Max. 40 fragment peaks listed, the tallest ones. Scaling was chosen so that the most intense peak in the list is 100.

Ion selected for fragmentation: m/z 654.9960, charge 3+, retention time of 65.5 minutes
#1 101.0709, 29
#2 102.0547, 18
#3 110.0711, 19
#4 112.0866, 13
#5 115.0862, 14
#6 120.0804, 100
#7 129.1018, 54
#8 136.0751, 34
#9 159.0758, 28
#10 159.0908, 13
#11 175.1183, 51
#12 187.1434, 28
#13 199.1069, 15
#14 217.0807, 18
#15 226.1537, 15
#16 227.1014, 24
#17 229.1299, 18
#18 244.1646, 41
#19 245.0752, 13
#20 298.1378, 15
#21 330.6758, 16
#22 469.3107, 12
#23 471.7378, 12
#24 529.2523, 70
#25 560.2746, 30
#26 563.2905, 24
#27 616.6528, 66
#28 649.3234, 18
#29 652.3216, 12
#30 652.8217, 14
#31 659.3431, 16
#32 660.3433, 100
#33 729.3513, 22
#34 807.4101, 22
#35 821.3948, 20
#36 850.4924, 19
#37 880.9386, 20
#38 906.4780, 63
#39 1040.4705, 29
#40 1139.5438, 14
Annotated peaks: 660.3433 [y6] | 120.0804 [imm. F] | 616.6528 [y17+++] | 906.4780 [y8] | 175.1183 [y1] | 1040.4705 [b10-NH3] | 159.0758 [a2] | 563.2905 [y5] | 807.4101 [y7] | 729.3513 [b14++] | 821.3948 [b16++] | 102.0547 [imm. E] | 649.3234 [prec-NH3+++] | 330.6758 [y6++] | 1139.5438 [b11-NH3] | 652.8217 [b12++ isotope] | 112.0866 [imm. R-NH3] | 652.3216 [b12++] | 471.7378 [b9++]
Sequence: DAGREGLRSDVFPGPSFR, almost certain, 98%
PTMs: none
Error: -2.3 ppm
Share of listed intensity explained: 55%
Bond coverage: 9 of 17

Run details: Biological source: Homo sapiens. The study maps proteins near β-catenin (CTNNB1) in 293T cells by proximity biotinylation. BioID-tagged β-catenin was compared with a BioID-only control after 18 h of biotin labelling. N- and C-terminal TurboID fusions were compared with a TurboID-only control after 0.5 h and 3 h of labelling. Recorded for this sample: strain: HEK293T; material: cells, streptavidin pull-down of biotinylated proteins; treatment: biotin; dose: 500 µM biotin; time: 3 h biotin labelling; medium: DMEM with 10% fetal bovine serum. Enzyme: trypsin. Spectra were recorded on LTQ Orbitrap Velos using HCD fragmentation.